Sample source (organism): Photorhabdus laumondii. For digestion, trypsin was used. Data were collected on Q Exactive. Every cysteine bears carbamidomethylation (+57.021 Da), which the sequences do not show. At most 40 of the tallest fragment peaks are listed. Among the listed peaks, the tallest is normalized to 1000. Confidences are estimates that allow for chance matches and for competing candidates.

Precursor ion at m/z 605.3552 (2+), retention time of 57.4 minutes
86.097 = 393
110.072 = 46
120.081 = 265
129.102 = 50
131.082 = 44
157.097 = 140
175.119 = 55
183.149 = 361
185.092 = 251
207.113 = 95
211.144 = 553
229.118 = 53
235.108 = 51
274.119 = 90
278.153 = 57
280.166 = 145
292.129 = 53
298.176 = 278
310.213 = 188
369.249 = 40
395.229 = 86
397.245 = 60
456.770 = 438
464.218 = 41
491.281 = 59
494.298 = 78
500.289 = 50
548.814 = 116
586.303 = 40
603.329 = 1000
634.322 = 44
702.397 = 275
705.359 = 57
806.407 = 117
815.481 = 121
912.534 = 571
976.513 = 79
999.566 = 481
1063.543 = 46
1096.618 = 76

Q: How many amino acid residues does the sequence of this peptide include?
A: Residues: 11.

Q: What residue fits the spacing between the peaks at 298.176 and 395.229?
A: The two peaks differ by 97.053; this matches proline (P), residue mass 97.053.

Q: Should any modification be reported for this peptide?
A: None.

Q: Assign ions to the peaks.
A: 175.119 (y1), 603.329 (y5), 702.397 (y6), 815.481 (y7), 912.534 (y8), 456.770 (y8++), 999.566 (y9), 500.289 (y9++), 1096.618 (y10), 548.814 (y10++), 211.144 (b2), 298.176 (b3), 395.229 (b4), 586.303 (y5-NH3), 491.281 (y9-H2O++), 280.166 (b3-H2O), 183.149 (a2), 157.097 (internal PS-CO), 185.092 (internal PS), 310.213 (internal PLV), 397.245 (internal SPLV), 494.298 (internal PSPLV), 86.097 (L/I immonium)

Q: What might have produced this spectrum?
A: LPSPLVPLMSR (near certain)